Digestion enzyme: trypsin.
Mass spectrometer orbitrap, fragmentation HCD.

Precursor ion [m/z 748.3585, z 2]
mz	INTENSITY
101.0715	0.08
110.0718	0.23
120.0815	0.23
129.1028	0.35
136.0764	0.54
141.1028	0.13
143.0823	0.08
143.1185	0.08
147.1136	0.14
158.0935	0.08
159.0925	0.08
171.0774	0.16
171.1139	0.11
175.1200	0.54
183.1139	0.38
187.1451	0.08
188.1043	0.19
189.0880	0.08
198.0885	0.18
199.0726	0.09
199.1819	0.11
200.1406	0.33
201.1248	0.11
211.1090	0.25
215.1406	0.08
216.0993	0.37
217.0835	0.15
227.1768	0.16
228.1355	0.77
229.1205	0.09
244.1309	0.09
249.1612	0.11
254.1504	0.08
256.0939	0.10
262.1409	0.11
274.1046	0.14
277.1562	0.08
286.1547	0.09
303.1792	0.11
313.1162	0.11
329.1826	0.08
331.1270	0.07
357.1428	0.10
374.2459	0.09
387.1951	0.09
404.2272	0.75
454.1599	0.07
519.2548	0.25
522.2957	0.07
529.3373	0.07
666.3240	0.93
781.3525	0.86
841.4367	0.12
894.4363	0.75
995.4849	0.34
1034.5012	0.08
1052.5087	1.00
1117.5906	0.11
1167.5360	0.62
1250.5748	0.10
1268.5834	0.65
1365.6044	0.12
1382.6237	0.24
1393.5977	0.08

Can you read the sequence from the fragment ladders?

Neutral mass 1494.702 Da (precursor m/z 748.3585, 2+).

y ladder, starting at 19.018 for water plus a proton, read from the C-terminus:
y1 175.1200: +156.1022 = R
y2 303.1792: +128.0592 = Q
y3 404.2272: +101.0480 = T
y4 519.2548: +115.0276 = D
y5 666.3240: +147.0692 = F
y6 781.3525: +115.0285 = D
y7 894.4363: +113.0838 = L/I
y8 995.4849: +101.0486 = T
y9 1052.5087: +57.0238 = G
y10 1167.5360: +115.0273 = D
y11 1268.5834: +101.0474 = T
y12 1382.6237: +114.0403 = N
From the end of the y ladder to the whole peptide (MH+): 113.09 = L/I

b series, N-terminal end first, starting from the mass of a proton (1.007):
b2 228.1355: +227.1282 = possibly A + R, or L/I + N, or Q + V (order not shown)
b3 329.1826: +101.0471 = T

Match = INTDGTLDFDTQR, mass (calc.) = 1494.695 Da. The mass differences alone cannot distinguish L from I.

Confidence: firm
Annotated peaks: immonium Q (101.0715); immonium F (120.0815); y1-NH3+ (158.0935); y1+ (175.1200); int. TL-CO (187.1451); int. NT-CO (188.1043); int. TD-CO (189.0880); int. NT-H2O (198.0885); int. TD-H2O (199.0726); a2+ (200.1406); int. LD-CO (201.1248); b2-NH3+ (211.1090); int. TL (215.1406); int. NT (216.0993); int. TD (217.0835); b2+ (228.1355); int. LD (229.1205); int. TDG-H2O (256.0939); int. TDG (274.1046); y2-NH3+ (286.1547); y2+ (303.1792); int. NTD-H2O (313.1162); b3+ (329.1826); int. NTD (331.1270); y3+ (404.2272); y4+ (519.2548); y5+ (666.3240); y6+ (781.3525); y7+ (894.4363); y8+ (995.4849); y9-H2O+ (1034.5012); y9+ (1052.5087); y10+ (1167.5360); y11-H2O+ (1250.5748); y11+ (1268.5834); y12-NH3+ (1365.6044); y12+ (1382.6237)